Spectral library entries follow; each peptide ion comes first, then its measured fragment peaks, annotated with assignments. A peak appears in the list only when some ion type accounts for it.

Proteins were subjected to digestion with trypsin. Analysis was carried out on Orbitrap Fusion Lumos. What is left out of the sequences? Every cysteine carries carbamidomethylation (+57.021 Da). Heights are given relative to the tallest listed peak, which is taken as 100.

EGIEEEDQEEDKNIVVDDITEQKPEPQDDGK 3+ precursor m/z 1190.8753
102.05 6 a1
129.10 18 y1-H2O
169.06 4 b2-H2O
187.07 13 b2
204.13 16 y2
226.12 6 int. PQ
231.10 5 int. TE
241.08 10 int. EE-H2O
243.13 5 int. IE
257.16 5 int. QK
259.09 13 int. EE
282.14 7 b3-H2O
300.15 11 b3
319.16 14 y3
330.13 5 int. VDD
341.14 8 int. PQD
359.16 5 int. TEQ
370.12 5 int. EEE-H2O
388.13 4 int. EEE
411.19 10 b4-H2O
429.20 12 b4
434.19 13 y4
456.17 17 int. PQDD
502.17 4 int. EEDQ
540.23 10 b5-H2O
558.24 5 b5
567.24 4 int. PEPQD
641.29 14 y6-H2O
659.30 100 y6
669.27 5 b6-H2O
682.26 7 int. PEPQDD
687.29 5 b6
770.33 6 y7-H2O
788.34 3 y7
802.31 4 b7
867.38 12 y8-H2O
885.39 99 y8
1013.48 22 y9
1041.40 5 b9-H2O
1059.41 4 b9
1124.52 8 y10-NH3
1252.57 5 y11-H2O
1270.59 9 y11
1303.48 4 b11
1371.64 25 y12
1527.60 8 b13-H2O
1545.62 10 b13
1640.70 5 b14-H2O
1658.71 8 b14
1714.77 7 y15
Assignment confidence: 99%